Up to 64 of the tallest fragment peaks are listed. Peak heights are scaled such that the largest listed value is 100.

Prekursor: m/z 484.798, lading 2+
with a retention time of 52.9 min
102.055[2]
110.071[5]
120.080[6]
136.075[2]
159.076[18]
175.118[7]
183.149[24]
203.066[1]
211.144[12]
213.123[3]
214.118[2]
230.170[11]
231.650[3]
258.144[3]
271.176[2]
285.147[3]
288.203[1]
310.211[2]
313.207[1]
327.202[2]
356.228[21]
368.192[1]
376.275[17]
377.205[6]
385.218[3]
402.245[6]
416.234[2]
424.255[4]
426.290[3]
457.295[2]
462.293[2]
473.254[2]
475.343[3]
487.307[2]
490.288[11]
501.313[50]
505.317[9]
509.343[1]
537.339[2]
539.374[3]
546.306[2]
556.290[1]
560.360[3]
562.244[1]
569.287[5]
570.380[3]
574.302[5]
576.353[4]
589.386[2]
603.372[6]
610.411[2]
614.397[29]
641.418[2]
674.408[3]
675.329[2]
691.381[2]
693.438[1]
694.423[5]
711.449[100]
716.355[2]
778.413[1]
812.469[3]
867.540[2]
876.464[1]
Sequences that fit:
1. TGVPIVNLR 99%
Modified residues: none
Calculated mass: 967.5815 Da
Intensity explained: 66%
Protein: Thrombospondin-like N-terminal domain-containing protein (COL18A1, A0ABI7ZPG2)
Position in protein: 1374-1382
Observed mass: 967.581 Da
Order not fixed by the main ion series: none
Matched peaks: 175.12 (y1), 288.20 (y2), 402.25 (y3), 501.31 (y4), 614.40 (y5), 711.45 (y6), 356.23 (y6²⁺), 867.54 (y8), 159.08 (b2), 258.14 (b3), 271.18 (y2-NH3), 385.22 (y3-NH3), 694.42 (y6-NH3), 183.15 (internal PI-CO), 211.14 (internal PI), 214.12 (internal VN), 310.21 (internal VPI), 327.20 (internal IVN), 424.26 (internal PIVN), 537.34 (internal PIVNL)

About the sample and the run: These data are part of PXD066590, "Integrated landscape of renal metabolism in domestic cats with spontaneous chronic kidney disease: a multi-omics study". This one is from Felis catus. Sample conditions: material: kidney cortex. The proteins had been digested by trypsin. Instrument used: Orbitrap Fusion Lumos.